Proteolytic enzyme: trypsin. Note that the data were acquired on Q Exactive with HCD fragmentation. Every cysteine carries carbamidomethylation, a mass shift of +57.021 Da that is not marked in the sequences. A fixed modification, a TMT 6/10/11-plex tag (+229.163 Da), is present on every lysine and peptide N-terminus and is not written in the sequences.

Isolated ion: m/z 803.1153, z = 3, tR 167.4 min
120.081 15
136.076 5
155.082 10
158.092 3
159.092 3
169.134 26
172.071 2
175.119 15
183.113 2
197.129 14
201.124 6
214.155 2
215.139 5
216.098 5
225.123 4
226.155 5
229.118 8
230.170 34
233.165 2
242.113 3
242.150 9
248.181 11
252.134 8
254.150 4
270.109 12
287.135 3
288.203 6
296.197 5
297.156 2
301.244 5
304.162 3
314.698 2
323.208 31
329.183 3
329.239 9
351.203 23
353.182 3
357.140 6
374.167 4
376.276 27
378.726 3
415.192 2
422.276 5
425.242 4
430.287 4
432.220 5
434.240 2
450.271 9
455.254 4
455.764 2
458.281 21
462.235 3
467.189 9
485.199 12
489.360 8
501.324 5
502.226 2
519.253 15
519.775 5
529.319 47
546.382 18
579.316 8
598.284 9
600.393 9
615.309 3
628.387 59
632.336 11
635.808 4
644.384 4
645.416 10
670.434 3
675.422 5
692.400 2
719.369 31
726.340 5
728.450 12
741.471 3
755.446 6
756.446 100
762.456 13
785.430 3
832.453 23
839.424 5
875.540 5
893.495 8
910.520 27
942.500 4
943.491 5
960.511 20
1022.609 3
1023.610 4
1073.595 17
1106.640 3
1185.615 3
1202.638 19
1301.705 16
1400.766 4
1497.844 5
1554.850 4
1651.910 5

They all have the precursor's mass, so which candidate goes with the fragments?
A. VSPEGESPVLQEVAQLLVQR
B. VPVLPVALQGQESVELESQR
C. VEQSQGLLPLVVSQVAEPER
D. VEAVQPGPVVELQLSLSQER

The answer is D. Compare the matched b and y ions: 2 for A, 4 for B, 4 for C and 21 for D.

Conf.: 0.99
Fragment matches: {"155.082": "internal PG", "158.092": "y1-NH3", "169.134": "internal PV-CO", "175.119": "y1", "183.113": "internal LS-H2O", "197.129": "internal PV", "201.124": "internal LS", "214.155": "internal LQ-CO", "216.098": "internal SQ", "229.118": "internal VE", "230.170": "whole tag", "242.150": "internal LQ", "252.134": "internal PGP", "254.150": "internal GPV", "287.135": "y2-NH3", "296.197": "internal PVV", "301.244": "a1", "304.162": "y2", "329.183": "internal QLS", "329.239": "b1", "351.203": "internal PGPV", "415.192": "y3-NH3", "425.242": "internal PVVE", "430.287": "a2", "432.220": "y3", "450.271": "internal PGPVV", "458.281": "b2", "501.324": "a3", "502.226": "y4-NH3", "519.253": "y4", "529.319": "b3", "579.316": "internal PGPVVE", "600.393": "a4", "615.309": "y5-NH3", "628.387": "b4", "632.336": "y5", "719.369": "y6", "728.450": "a5", "756.446": "b5", "832.453": "y7", "893.495": "b7-NH3", "910.520": "b7", "942.500": "y8-H2O", "943.491": "y8-NH3", "960.511": "y8", "1073.595": "y9", "1106.640": "b9", "1185.615": "y10-NH3", "1202.638": "y10", "1301.705": "y11", "1400.766": "y12", "1554.850": "y14", "1651.910": "y15"}